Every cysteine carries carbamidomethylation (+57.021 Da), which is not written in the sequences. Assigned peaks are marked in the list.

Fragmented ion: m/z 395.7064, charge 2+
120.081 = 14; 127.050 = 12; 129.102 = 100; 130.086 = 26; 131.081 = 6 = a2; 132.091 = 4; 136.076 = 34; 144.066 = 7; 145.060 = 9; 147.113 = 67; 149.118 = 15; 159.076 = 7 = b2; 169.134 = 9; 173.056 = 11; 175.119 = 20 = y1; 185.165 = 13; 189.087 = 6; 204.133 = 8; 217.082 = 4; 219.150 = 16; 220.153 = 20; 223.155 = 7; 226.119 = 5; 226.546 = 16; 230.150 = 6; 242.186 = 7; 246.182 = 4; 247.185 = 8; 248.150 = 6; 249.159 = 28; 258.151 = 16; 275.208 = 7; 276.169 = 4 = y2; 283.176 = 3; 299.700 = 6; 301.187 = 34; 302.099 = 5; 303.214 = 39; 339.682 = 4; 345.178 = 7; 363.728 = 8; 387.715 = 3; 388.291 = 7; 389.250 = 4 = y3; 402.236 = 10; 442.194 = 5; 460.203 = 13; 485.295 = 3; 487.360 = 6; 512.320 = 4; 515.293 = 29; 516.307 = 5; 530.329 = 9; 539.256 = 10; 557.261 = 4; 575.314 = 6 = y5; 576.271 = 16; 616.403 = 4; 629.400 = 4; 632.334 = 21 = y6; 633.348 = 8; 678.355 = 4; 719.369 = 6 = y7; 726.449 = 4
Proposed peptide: ASGGEITR
Reliability: 90%
Mods: none
Elemental formula: C31H55N11O13
Calculated mass: 789.3981 Da
Matched intensity: 9%
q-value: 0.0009
Protein's organism: Fervidobacterium pennivorans
Neutral mass: 789.398 Da
Probably mixed in: DTKNPVKTPGK (3+), giving y1 147.113, y2 204.133, b2 217.082, y3 301.187, b3 345.178, y4 402.236, y5 530.329, y6 629.400, y7 726.449

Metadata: Sample source (organism): Fervidobacterium pennivorans DSM 9078. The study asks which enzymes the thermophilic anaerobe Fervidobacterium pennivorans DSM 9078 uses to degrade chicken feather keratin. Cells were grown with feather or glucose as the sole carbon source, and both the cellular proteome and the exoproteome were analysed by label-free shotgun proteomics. Conditions of this sample: strain: DSM 9078; genome: CP003260. The protease here was trypsin. The measurements were made on Orbitrap Exploris 480.